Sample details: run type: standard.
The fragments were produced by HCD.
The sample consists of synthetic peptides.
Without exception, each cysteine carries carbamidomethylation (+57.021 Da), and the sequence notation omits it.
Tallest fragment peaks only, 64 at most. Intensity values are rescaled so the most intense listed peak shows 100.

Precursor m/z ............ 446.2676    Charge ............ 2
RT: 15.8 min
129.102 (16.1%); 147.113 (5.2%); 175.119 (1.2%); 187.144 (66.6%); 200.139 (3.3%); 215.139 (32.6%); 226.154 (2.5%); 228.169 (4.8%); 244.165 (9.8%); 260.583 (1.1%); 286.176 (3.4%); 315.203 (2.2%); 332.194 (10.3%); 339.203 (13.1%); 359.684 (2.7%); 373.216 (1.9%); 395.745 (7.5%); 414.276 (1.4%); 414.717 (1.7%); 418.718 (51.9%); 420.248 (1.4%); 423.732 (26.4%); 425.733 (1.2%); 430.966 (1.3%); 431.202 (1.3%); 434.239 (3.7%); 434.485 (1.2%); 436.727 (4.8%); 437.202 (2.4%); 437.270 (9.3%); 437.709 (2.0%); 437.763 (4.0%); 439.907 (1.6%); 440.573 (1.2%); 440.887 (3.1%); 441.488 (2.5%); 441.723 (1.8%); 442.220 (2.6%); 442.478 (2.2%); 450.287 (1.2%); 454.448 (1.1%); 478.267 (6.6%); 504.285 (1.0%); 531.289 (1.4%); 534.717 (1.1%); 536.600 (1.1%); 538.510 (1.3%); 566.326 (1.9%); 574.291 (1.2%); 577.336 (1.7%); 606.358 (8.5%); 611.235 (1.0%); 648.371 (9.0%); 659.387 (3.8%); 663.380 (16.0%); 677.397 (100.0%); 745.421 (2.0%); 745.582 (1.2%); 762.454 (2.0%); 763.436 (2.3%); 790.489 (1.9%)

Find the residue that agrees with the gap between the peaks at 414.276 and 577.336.
The distance between the peaks is 163.060, which fits the residue mass of tyrosine (Y), 163.063.

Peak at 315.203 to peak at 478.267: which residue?
The spacing of 163.064 matches tyrosine (Y), whose residue mass is 163.063.

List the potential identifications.
1. TIAKYAPK [secure, 99%]

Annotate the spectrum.
y1-H2O (129.102), y1 (147.113), a2 (187.144), internal-AK (200.139), b2 (215.139), y2-H2O (226.154), y2 (244.165), b3 (286.176), y3 (315.203), y6 2+ (339.203), b7 2+ (373.216), y7 2+ (395.745), b4 (414.276), internal-AKYA (434.239), y4 (478.267), b5 (577.336), y5 (606.358), b6 (648.371), y6 (677.397), b7 (745.421), y7 (790.489)

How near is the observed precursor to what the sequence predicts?
The m/z should be 446.2686 in theory, so the error is -2.1 ppm.

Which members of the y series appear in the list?
y1, y2, y3, y4, y5, y6 and y7.

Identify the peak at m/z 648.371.
At m/z 648.371: b6, corresponding to the first 6 residues (TIAKYA), charge 1+.